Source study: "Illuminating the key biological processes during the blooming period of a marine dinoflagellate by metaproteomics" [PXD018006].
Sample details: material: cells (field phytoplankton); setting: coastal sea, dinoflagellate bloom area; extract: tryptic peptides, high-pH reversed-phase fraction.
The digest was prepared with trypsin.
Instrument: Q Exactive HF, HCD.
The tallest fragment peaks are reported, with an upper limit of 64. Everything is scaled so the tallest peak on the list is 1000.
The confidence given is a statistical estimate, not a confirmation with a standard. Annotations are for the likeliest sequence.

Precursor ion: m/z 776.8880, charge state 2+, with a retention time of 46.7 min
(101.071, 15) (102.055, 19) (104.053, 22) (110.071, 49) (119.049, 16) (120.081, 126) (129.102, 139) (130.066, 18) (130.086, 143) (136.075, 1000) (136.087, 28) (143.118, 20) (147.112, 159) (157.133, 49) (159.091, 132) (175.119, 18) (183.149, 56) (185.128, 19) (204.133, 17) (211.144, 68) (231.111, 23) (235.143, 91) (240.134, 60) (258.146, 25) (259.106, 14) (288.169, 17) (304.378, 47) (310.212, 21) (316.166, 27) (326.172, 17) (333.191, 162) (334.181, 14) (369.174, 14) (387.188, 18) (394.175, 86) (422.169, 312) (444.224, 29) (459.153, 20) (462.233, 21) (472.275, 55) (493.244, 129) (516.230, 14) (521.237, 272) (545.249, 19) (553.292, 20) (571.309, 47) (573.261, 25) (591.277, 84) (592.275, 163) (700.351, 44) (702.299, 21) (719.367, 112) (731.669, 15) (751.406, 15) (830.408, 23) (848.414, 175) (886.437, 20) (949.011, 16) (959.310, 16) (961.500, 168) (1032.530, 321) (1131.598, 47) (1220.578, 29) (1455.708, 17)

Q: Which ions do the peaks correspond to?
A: 101.07 imm Q | 102.06 imm E | 120.08 imm F | 129.10 y1-H2O | 130.09 y1-NH3 | 136.08 imm Y | 147.11 y1 | 157.13 internal-AI-CO | 159.09 imm W | 185.13 internal-AI | 231.11 a2 | 240.13 internal-EK-H2O | 258.15 internal-EK | 259.11 b2 | 316.17 y2-NH3 | 333.19 y2 | 369.17 internal-EKE-H2O | 387.19 internal-EKE | 394.18 a3 | 422.17 b3 | 444.22 y3-H2O | 462.23 y3 | 493.24 a4 | 516.23 internal-EKEE | 521.24 b4 | 573.26 y4-H2O | 591.28 y4 | 592.28 b5 | 719.37 y5 | 830.41 y6-H2O | 848.41 y6 | 961.50 y7 | 1032.53 y8 | 1131.60 y9 | 1220.58 b10

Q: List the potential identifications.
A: {"[-17.0265]-QFYVAIEKEEWK": 0.99}